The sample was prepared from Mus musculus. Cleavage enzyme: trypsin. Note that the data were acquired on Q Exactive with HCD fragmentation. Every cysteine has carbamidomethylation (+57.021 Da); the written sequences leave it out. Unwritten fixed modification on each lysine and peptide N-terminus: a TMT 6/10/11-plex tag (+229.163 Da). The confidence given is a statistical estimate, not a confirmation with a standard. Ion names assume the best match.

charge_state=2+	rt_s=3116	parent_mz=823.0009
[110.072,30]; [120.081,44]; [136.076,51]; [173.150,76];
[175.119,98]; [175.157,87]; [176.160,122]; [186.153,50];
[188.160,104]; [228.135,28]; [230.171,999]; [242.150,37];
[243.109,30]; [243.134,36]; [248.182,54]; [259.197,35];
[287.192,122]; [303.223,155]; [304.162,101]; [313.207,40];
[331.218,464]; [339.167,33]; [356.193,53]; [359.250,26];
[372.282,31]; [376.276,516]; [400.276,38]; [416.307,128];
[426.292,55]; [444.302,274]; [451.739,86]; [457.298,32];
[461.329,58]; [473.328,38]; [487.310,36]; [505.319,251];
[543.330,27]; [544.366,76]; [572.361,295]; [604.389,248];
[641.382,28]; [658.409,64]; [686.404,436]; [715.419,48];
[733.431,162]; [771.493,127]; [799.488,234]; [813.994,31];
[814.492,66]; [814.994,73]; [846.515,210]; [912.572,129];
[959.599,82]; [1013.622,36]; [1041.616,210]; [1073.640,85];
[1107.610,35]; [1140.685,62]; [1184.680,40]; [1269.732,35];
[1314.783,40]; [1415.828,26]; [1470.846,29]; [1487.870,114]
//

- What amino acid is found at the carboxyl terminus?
  Lysine, i.e. K.

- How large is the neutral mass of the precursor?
  Taking the proton mass 1.00728 off the m/z and then multiplying by 2 gives 1643.987 Da.

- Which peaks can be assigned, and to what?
  - 376.276: y1+ +K
- 505.319: y2+ +E
- 604.389: y3+ +V
- 733.431: y4+ +E
- 846.515: y5+ +L
- 959.599: y6+ +I
- 1073.640: y7+ +N
- 1314.783: y9+ +LQ
- 331.218: b1+ +T
- 444.302: b2+ +L
- 572.361: b3+ +Q
- 686.404: b4+ +N
- 799.488: b5+ +I
- 912.572: b6+ +L
- 1041.616: b7+ +E
- 1140.685: b8+ +V
- 1269.732: b9+ +E
- 359.250: y1-NH3+
- 487.310: y2-H2O+
- 715.419: y4-H2O+
- 1184.680: y8-NH3+
- 426.292: b2-H2O+
- 303.223: a1+
- 416.307: a2+
- 544.366: a3+
- 658.409: a4+
- 771.493: a5+
- 1013.622: a7+
- 813.994: parent-H2O++
- 814.492: parent-NH3++
- 228.135: int. NI
- 242.150: int. LQ
- 243.109: int. QN
- 243.134: int. LE
- 356.193: int. LQN
- 230.171: intact tag
- 814.994: parent-NH3++ isotope

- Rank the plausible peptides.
  TLQNILEVEK
Assignment confidence: 0.99

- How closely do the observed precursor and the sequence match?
  A theoretical m/z of 823.0005 puts the error at +0.5 ppm.

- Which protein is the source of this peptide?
  Glycolipid transfer protein (Gltp, Q9JL62), residues 69 to 78.